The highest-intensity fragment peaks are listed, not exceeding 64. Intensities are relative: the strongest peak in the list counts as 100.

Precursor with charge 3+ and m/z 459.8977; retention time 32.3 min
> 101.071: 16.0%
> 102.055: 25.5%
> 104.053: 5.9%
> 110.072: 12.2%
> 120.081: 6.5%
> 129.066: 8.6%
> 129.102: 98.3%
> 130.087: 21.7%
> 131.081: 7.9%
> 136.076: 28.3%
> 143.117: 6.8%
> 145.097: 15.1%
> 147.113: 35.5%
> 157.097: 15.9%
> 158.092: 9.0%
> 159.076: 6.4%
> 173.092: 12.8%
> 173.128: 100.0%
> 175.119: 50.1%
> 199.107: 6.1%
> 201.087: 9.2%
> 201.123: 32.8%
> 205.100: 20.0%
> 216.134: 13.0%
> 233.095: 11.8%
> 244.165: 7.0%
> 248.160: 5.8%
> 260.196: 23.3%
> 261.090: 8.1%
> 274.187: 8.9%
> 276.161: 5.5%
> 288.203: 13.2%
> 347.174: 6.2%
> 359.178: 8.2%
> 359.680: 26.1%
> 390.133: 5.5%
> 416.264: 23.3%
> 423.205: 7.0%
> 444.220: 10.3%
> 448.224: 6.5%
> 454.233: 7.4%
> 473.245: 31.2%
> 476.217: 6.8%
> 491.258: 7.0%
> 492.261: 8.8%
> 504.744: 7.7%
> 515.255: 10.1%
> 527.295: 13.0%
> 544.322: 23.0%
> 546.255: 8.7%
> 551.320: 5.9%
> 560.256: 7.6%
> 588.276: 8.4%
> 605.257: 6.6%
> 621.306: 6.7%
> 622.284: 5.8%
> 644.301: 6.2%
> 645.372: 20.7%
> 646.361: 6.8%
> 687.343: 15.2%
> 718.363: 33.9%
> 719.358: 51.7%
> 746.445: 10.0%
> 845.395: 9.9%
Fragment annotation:
- 175.119: y_1
- 288.203: y_2
- 416.264: y_3
- 544.322: y_4
- 645.372: y_5
- 216.134: b_2
- 347.174: b_3
- 476.217: b_4
- 605.257: b_5
- 158.092: y_1-NH3
- 527.295: y_4-NH3
- 199.107: b_2-NH3
- 448.224: a_4
- 101.071: immonium Q
- 102.055: immonium E
- 104.053: immonium M
Ranking:
1) SKMEEQTQQIR, probability 0.99
Calculated monoisotopic mass: 1376.6718 Da; Error: -0.4 ppm; Matched intensity: 23%; Bonds covered: 9 of 10; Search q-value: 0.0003; Protein match: Apolipoprotein E (Apoe, P08226); Protein's organism: Mus musculus

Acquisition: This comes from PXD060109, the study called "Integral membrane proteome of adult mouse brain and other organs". The sample under study is from Mus musculus. Experimental condition: genotype: wild type; material: bladder; extract: integral membrane fraction (carbonate-extracted); time: adult. The enzyme used for digestion was trypsin.